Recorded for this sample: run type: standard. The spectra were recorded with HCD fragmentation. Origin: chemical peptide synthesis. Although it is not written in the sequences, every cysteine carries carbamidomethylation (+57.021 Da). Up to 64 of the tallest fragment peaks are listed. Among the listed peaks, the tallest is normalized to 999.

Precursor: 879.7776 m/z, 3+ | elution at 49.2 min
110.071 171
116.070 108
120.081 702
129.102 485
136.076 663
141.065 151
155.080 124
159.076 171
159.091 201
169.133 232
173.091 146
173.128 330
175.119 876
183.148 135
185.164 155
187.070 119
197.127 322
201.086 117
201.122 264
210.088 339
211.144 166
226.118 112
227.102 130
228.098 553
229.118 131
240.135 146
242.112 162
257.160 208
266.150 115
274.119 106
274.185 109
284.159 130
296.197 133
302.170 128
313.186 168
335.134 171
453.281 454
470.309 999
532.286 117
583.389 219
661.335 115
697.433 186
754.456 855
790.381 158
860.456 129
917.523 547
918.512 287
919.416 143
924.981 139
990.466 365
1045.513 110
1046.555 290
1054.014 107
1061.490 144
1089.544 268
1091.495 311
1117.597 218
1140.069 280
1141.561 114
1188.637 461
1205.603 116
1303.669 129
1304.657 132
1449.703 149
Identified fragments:
mz,ion
120.08,F immonium
136.08,Y immonium
141.07,b2-H2O
155.08,int TA-H2O
159.08,b2
169.13,int PV-CO
173.09,int TA
173.13,int SL-CO
175.12,y1
183.15,int IP-CO
187.07,int DA
197.13,int PV
201.09,int AE
201.12,int SL
211.14,int IP
228.10,b3-H2O
229.12,int LD
257.16,y2-NH3
274.19,y2
284.16,int TSL-H2O
296.20,int PVV
302.17,int TSL
335.13,int YGN
453.28,y4-NH3
470.31,y4
532.29,int RFLD
583.39,y5
697.43,y6
754.46,y7
860.46,y15++
917.52,y8
924.98,y16++
1045.51,y18-NH3++
1046.56,y9
1054.01,y18++
1089.54,y19++
1117.60,y10
1140.07,y20++
1188.64,y11
1303.67,y12
1449.70,b13
Proposed sequence: GTSLTAEEERFLDAAEYGNIPVVR
Estimated confidence: very high
Modifications: none
Elemental formula: C115H181N31O40
Monoisotopic mass: 2636.3082 Da
Explained intensity: 73%
Neutral mass: 2636.311 Da
Order taken from the database: G1-T2, S3-L4, R10-L12, P21-V22